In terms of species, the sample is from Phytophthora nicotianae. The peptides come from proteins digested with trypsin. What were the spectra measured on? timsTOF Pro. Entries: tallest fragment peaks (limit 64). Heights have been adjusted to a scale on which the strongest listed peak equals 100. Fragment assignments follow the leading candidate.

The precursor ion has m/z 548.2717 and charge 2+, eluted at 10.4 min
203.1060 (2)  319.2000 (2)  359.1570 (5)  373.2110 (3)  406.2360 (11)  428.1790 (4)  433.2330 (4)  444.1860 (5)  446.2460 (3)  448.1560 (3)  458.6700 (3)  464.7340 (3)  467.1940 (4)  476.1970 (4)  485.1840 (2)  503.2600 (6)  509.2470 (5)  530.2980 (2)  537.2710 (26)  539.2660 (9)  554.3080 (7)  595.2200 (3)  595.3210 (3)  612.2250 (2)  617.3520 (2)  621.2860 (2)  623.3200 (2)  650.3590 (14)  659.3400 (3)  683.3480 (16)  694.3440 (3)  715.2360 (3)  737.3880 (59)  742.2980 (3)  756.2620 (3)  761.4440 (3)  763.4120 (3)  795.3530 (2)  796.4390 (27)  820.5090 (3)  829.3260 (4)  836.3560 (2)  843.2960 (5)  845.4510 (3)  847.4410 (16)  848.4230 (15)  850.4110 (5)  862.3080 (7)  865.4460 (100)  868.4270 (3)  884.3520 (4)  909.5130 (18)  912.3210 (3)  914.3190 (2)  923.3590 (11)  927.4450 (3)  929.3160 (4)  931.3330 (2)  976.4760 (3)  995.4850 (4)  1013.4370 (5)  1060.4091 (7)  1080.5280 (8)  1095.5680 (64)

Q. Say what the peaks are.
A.
y3 319.2000
y4 406.2360
y5 537.2710
y6 650.3590
y7 737.3880
y8 865.4460
y8^2 433.2330
b3 359.1570
y8-H2O 847.4410
y8-NH3 848.4230
y9-H2O 976.4760
b4-H2O 428.1790
a2 203.1060
precursor-H2O^2 539.2660

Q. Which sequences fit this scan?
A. TEQSLMSTAK - 99%

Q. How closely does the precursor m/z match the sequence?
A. From the calculated m/z, 548.2712, an error of +1.0 ppm follows.

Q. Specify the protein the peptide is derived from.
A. Sec20 C-terminal domain-containing protein (L914_10018, W2NAR8), residues 133 to 142 (not unique: other genes encoding it, 2).

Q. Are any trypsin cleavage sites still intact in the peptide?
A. None.

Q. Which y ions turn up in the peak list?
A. y3, y4, y5, y6, y7 and y8.